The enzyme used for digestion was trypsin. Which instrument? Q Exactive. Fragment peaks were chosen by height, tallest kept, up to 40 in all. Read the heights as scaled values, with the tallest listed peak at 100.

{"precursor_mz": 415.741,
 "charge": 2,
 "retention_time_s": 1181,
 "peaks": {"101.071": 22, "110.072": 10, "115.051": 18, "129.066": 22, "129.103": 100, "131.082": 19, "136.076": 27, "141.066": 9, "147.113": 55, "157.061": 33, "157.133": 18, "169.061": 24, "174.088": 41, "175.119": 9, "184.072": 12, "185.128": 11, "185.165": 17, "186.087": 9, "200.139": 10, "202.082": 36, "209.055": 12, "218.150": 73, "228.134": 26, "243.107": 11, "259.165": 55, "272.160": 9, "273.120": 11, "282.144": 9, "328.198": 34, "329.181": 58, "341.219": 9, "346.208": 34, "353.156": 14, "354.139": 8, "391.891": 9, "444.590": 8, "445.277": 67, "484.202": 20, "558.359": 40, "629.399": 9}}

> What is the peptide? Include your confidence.
NSALVQAK [near certain]

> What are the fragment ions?
129.103 (y1-H2O), 218.150 (y2), 445.277 (y4), 329.181 (y3-NH3), 147.113 (y1), 174.088 (a2), 558.359 (y5), 202.082 (b2), 346.208 (y3), 328.198 (y3-H2O), 228.134 (internal VQ), 101.071 (imm Q), 157.133 (internal AL-CO), 184.072 (b2-H2O), 273.120 (b3), 185.128 (internal AL), 200.139 (y2-H2O), 629.399 (y6), 272.160 (internal SAL), 341.219 (internal LVQ)

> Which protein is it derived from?
Uncharacterized protein (FUT82_15435, A0A0B7GUU1, Treponema phagedenis), residues 799 to 806.

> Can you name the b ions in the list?
b2 and b3.